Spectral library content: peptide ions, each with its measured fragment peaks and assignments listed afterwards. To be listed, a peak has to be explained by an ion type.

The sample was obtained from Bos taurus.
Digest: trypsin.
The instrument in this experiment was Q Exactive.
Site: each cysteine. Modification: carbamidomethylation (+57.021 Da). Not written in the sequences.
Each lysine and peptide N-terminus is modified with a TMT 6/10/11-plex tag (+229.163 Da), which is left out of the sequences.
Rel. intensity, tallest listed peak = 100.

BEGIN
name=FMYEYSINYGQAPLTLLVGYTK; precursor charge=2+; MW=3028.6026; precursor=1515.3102
101.07 <6.1> immonium Q
120.08 <8.8> immonium F
136.08 <18.3> immonium Y
183.15 <6.3> PL-CO internal
211.14 <8.2> PL internal
230.17 <100.0> cleaved tag
294.18 <15.0> PLT-H2O internal
312.19 <11.4> PLT internal
349.24 <12.9> a1
376.28 <40.1> y1
377.24 <38.0> b1
425.27 <10.3> PLTL internal
477.32 <32.9> y2
480.29 <6.9> a2
508.28 <34.6> b2
538.36 <6.9> PLTLL internal
640.39 <17.2> y3
643.35 <9.3> a3
671.34 <25.7> b3
697.41 <66.3> y4
772.39 <13.9> a4
796.48 <29.6> y5
800.38 <60.6> b4
909.56 <22.6> y6
935.45 <9.2> a5
963.45 <37.3> b5
1032.47 <11.9> b6-H2O
1050.48 <45.8> b6
1123.70 <10.7> y8
1145.56 <14.5> b7-H2O
1163.56 <19.7> b7
1277.61 <31.5> b8
1333.83 <33.3> y10
1404.87 <12.5> y11
1440.67 <17.3> b9
1497.70 <7.4> b10
1506.78 <11.6> prec-NH3++
1589.95 <11.9> y13
1625.75 <14.6> b11
1696.80 <13.8> b12
END
Certainty: very strong, 99%